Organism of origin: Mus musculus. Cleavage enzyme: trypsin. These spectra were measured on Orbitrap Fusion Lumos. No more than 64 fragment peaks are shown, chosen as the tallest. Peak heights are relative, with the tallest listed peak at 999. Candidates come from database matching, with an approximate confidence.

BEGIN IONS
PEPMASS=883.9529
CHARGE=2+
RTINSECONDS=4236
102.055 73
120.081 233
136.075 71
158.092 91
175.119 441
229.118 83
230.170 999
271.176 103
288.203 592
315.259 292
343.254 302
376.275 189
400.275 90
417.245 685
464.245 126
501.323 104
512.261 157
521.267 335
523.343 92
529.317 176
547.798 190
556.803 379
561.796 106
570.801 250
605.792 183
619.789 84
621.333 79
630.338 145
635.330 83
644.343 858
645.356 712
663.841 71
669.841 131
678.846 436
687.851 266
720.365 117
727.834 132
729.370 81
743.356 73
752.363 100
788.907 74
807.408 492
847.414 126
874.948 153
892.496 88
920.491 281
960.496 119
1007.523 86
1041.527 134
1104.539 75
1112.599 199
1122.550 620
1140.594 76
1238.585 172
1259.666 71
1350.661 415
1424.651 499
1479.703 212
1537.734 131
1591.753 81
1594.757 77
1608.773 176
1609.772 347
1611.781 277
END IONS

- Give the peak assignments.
  175.119 -> y1 | 288.203 -> y2 | 417.245 -> y3 | 645.356 -> y5 | 847.414 -> y7 | 960.496 -> y8 | 1238.585 -> y10 | 1424.651 -> y12 | 343.254 -> b1 | 400.275 -> b2 | 529.317 -> b3 | 644.343 -> b4 | 807.408 -> b5 | 920.491 -> b6 | 1007.523 -> b7 | 1122.550 -> b8 | 1350.661 -> b10 | 1479.703 -> b11 | 158.092 -> y1-NH3 | 271.176 -> y2-NH3 | 743.356 -> y6-NH3 | 1104.539 -> b8-H2O | 315.259 -> a1 | 501.323 -> a3 | 892.496 -> a6 | 874.948 -> precursor-H2O++ | 229.118 -> internal DL | 102.055 -> imm E | 136.075 -> imm Y | 230.170 -> intact tag

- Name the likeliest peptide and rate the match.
  [+229.1629]-IGEDYISDLDQ[+0.9840]LR, almost certain, 99%

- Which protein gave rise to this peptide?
  Glycogen phosphorylase, muscle form (Pygm, Q9WUB3), residues 508 to 520.

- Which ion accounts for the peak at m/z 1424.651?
  The m/z 1424.651 peak is y12, meaning the last 12 residues (GEDYISDLDQLR), charge 1+.

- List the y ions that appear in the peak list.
  y1, y2, y3, y5, y7, y8, y10 and y12.

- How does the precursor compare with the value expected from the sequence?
  Theoretical m/z = 883.9541, thus error = -1.4 ppm.